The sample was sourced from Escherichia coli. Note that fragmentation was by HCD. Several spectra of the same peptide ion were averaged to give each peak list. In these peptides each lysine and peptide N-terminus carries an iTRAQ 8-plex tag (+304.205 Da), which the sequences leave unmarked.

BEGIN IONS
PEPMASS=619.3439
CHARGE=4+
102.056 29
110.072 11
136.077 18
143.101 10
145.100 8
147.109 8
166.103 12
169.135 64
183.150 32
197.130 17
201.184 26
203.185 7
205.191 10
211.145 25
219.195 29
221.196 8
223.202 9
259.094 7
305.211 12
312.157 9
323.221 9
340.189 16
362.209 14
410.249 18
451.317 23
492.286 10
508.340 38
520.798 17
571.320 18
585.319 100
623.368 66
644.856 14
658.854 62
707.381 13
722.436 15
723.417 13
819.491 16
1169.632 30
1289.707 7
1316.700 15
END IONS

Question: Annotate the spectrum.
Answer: 451.317 y1 +K, 508.340 y2 +G, 623.368 y3 +N[+0.9840], 722.436 y4 +V, 819.491 y5 +P, 410.249 y5^2, 723.417 b3 +RFD, 362.209 b3^2, 492.286 b5^2 +FL, 520.798 b6^2 +G, 1169.632 b7 +E, 585.319 b7^2, 1316.700 b8 +F, 658.854 b8^2, 707.381 b9^2 +P, 571.320 y8-17^2, 644.856 y9-17^2, 169.135 int(PV-28), 183.150 int(PL-28), 197.130 int(PV), 211.145 int(PL), 312.157 int(PVN[+0.9840]), 340.189 int(PLE), 102.056 imm E, 305.211 tag ion

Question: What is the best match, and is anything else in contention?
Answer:
- RFDFLGEFPLEPVN[+0.9840]GK	99%

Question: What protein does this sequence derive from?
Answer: UDP-N-acetylmuramate--L-alanine ligase (murC, P17952), residues 327 to 342.